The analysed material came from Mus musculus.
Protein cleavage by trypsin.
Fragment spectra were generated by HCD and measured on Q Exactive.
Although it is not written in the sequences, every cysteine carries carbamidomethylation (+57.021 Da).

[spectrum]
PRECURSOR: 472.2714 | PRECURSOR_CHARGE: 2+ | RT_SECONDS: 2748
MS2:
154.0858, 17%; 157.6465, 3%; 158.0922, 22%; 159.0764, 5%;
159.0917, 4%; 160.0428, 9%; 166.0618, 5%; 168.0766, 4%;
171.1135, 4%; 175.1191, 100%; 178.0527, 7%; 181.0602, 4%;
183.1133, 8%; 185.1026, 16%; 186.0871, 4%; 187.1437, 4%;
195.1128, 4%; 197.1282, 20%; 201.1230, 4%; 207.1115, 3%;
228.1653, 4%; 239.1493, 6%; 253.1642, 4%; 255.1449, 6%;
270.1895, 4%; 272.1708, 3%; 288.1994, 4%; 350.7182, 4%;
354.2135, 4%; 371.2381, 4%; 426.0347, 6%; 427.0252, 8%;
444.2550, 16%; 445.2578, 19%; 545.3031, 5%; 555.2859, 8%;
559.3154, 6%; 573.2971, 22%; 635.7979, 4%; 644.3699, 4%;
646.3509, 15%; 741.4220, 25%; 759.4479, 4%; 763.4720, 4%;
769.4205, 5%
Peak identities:
ion	m/z
y1+ +R	175.1191
y3+ +PV	371.2381
y5+ +TS	559.3154
y6+ +S	646.3509
y7+ +L	759.4479
b1+ +(+27.99)-R	185.1026
b5+	573.2971
b7+ +PV	769.4205
y1-NH3+	158.0922
y3-NH3+	354.2135
y7-H2O+	741.4220
b5-H2O+	555.2859
a2+	270.1895
a5+	545.3031
internal-LS-H2O	183.1133
internal-PV	197.1282
internal-LS	201.1230
Ranked matches: {"(+27.99)-RLSTSPVR": 0.85}
Modified residues: formylation on the N-terminus
Precursor mass error: +3.8 ppm
Intensity explained: 62%
Cleavages seen: 5 of 7
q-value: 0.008
Source protein: Band 4.1-like protein 3 (Epb41l3, Q9WV92)
Protein positions: 597-604
Measured neutral mass: 942.528 Da